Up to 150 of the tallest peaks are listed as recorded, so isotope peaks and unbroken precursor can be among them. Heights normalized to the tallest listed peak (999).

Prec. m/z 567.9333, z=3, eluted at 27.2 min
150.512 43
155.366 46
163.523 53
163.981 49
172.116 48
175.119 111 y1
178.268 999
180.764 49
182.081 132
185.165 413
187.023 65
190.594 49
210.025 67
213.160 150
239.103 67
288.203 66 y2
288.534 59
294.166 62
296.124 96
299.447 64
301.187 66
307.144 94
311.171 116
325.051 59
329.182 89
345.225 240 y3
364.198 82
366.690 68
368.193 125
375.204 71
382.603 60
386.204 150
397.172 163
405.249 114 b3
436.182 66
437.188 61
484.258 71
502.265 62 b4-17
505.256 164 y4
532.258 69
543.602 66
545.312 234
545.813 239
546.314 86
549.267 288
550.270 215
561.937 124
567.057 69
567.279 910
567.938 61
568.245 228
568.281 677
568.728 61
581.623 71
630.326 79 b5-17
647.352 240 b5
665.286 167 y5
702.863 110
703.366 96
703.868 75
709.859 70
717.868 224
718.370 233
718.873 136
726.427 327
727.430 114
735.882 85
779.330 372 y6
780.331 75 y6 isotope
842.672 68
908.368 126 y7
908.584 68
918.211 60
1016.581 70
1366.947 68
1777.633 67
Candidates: {"KYLNQFENC(cam)C(cam)GLR": 0.99}
Mods: carbamidomethylation on C9 and carbamidomethylation on C10 | Molecular formula: C72H112N22O22S2 | Matched intensity: 17% | Bond coverage: 9 of 12 | Protein's organism: Homo sapiens | Measured neutral mass: 1700.778 Da | Order taken from the database: K1-L3, N4-Q5

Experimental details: This one is from Homo sapiens. The protease here was trypsin. Mass spectrometer used: Orbitrap Fusion Lumos.